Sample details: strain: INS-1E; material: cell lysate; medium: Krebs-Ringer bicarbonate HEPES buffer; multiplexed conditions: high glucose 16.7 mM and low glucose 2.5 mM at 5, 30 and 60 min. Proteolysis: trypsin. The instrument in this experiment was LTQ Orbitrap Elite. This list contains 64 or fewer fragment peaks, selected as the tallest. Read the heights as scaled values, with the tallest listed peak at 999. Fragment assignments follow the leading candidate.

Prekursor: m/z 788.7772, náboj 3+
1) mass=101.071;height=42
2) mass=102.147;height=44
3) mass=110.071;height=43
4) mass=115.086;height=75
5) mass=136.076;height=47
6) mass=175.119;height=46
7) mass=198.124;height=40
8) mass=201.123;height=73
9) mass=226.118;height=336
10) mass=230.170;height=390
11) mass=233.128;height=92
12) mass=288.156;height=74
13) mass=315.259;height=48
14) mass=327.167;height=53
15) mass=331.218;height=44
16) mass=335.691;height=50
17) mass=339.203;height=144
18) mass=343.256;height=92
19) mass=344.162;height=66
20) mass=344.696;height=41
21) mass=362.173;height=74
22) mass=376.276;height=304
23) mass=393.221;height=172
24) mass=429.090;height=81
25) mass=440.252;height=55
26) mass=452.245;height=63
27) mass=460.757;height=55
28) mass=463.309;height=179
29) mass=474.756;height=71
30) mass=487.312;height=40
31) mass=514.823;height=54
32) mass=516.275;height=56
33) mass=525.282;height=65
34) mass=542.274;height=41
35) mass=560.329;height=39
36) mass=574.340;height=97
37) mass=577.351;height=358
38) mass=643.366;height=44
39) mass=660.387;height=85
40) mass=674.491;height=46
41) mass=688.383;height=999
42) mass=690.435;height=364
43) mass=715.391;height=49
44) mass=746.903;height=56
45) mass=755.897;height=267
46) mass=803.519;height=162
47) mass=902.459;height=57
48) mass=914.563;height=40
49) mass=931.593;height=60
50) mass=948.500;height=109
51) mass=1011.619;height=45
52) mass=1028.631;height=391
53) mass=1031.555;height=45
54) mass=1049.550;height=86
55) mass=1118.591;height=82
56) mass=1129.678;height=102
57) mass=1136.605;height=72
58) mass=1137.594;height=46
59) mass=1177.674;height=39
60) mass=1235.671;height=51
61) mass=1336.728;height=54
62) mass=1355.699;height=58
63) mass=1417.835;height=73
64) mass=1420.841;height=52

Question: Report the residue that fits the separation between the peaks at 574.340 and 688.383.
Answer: The difference is 114.043, which corresponds to asparagine (N), residue mass 114.043.

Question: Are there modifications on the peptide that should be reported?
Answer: Affirmative: a TMT 6/10/11-plex tag on the N-terminus and a TMT 6/10/11-plex tag on K18.

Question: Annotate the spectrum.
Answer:
- immonium Q, 101.071
- immonium Y, 136.076
- int PQ-CO, 198.124
- int VT, 201.123
- int PQ, 226.118
- whole tag, 230.170
- int TSV, 288.156
- a1+, 315.259
- int TPQ, 327.167
- int PQI, 339.203
- b1+, 343.256
- int PYT-H2O, 344.162
- int PYT, 362.173
- y1+, 376.276
- int TPQI, 440.252
- y2+, 463.309
- b3+, 487.312
- y7++, 514.823
- y3-NH3+, 560.329
- b4+, 574.340
- y3+, 577.351
- a5+, 660.387
- b5+, 688.383
- y4+, 690.435
- y5+, 803.519
- y6-NH3+, 914.563
- b7+, 948.500
- y7+, 1028.631
- b8+, 1049.550
- y8+, 1129.678

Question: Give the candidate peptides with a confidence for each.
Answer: [TMT6plex]-LSGSNPYTSVTPQIINSK[TMT6plex]
Probability correct: 99%
Other candidates: none

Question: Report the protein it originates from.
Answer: Alpha-actinin-4 (Actn4, Q9QXQ0), residues 605 to 622; number of other genes with the same peptide: 3.

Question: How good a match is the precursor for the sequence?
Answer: Referenced to the computed m/z of 788.7773, the error is -0.2 ppm.

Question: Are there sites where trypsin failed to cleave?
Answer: No, none.